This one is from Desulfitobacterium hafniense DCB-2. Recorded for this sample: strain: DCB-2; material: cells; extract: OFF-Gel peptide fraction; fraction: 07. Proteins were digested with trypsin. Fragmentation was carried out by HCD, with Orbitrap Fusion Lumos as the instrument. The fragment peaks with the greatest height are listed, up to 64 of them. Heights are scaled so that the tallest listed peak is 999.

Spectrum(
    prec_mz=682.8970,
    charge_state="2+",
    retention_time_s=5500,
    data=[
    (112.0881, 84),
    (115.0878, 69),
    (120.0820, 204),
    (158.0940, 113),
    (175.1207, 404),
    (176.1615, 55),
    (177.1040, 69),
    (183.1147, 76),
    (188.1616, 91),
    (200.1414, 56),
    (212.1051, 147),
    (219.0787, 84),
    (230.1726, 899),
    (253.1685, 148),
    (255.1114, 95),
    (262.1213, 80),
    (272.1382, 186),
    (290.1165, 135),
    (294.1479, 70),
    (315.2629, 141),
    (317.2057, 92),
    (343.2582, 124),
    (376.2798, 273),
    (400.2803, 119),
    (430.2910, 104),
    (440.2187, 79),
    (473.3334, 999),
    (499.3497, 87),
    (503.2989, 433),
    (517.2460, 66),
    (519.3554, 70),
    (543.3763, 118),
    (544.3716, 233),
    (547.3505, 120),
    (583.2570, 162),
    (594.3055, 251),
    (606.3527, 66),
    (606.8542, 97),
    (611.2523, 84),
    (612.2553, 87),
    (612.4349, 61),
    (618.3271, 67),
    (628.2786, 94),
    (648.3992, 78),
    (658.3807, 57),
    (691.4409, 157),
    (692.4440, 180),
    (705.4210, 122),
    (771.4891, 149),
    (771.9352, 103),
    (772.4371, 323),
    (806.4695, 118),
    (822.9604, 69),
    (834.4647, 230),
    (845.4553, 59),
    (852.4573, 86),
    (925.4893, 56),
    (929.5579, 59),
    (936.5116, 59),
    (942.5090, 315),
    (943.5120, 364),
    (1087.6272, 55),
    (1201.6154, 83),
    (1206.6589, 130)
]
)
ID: [+229.1629]-SLILDTGFNR
Assignment confidence: 99%
Next best: none
Mods: a TMT 6/10/11-plex tag on the N-terminus; Calculated mass: 1363.7663 Da; Source protein: Beta-lactamase domain protein (Dhaf_1031, B8FZL7); Location: 35-44; Precursor neutral mass: 1363.779 Da
What each peak is:
175.1207,y1 +R
594.3055,y5
317.2057,b1 +[+229.1629]-S
430.2910,b2 +L
543.3763,b3 +I
771.4891,b5 +LD
929.5579,b7 +TG
158.0940,y1-NH3
272.1382,y2-NH3
112.0881,imm(R-NH3)
120.0820,imm(F)
230.1726,whole tag